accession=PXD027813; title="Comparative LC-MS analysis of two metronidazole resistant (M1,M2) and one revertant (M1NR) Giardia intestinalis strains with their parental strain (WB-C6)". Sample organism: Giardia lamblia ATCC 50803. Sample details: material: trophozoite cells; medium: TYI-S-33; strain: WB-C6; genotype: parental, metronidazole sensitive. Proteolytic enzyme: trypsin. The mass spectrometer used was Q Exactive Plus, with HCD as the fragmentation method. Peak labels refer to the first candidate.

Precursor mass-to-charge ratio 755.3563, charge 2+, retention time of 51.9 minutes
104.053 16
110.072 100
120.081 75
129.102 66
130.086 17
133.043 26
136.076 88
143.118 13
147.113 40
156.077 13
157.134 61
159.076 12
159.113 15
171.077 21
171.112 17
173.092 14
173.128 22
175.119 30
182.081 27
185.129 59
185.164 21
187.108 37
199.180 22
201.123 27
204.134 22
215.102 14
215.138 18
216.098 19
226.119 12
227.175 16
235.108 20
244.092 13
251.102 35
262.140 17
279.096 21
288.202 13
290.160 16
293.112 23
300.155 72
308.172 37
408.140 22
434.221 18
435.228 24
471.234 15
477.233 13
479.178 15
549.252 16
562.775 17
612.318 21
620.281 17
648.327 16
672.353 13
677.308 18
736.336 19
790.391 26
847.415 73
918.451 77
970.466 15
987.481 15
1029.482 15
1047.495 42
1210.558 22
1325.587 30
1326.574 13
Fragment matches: 129.102 (y1-H2O); 130.086 (y1-NH3); 136.076 (imm. Y); 143.118 (internal GL-CO); 147.113 (y1); 157.134 (a2); 171.112 (internal GL); 185.129 (b2); 187.108 (y2-NH3); 204.134 (y2); 216.098 (internal QD-CO); 244.092 (internal QD); 251.102 (internal DY-CO); 279.096 (internal DY); 293.112 (internal YE); 300.155 (b3); 408.140 (internal DYE); 434.221 (y4); 479.178 (internal ADYE); 549.252 (y5); 677.308 (y6); 790.391 (y7); 847.415 (y8); 918.451 (y9); 1029.482 (y10-H2O); 1047.495 (y10); 1210.558 (y11); 1325.587 (y12)
Best hit: LADYEAGLQDTEGK
Chance of being right: 0.99
Alternatives: -
PTMs: none
Monoisotopic mass: 1508.6995 Da
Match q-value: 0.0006
Protein match: Ankyrin repeat protein 1 (GL50803_0016326, A0A644F271)
Stretches of unproven order: L1-A2, T11-E12